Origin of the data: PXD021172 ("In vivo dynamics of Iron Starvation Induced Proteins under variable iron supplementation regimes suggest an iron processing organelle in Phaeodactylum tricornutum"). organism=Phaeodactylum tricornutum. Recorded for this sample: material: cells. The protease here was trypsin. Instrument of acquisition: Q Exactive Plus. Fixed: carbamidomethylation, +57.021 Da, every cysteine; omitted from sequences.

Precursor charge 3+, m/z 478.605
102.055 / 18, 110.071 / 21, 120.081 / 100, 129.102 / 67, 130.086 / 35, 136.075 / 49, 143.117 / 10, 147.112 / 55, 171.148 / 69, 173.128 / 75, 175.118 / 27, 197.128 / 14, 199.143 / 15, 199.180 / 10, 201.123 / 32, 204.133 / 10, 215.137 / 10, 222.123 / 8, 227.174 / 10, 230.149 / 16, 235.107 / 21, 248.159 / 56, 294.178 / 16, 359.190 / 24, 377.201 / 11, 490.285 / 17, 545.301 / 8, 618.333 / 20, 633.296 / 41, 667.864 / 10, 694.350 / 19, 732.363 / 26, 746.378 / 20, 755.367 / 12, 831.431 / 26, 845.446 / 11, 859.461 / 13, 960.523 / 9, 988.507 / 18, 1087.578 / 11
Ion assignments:
102.06,imm. E
120.08,imm. F
129.10,y1-H2O
130.09,y1-NH3
147.11,y1
171.15,a2
199.14,b2
199.18,internal IL-CO
227.17,internal IL
230.15,y2-H2O
248.16,y2
359.19,y3-H2O
377.20,y3
490.29,y4
618.33,y10²⁺
667.86,y11²⁺
831.43,b7
Match: VVVRDFDILETK (very strong)
Mods: none; Molecular formula: C65H108N16O20; Monoisotopic mass: 1432.7926 Da; Intensity explained: 54%; Cleavages seen: 7 of 11; Protein: Single-stranded DNA-binding protein (PTTT1_LOCUS37272, A0A8J9T8Y4); Species: Phaeodactylum tricornutum; Precursor neutral mass: 1432.793 Da; Stretches of unproven order: V3-D7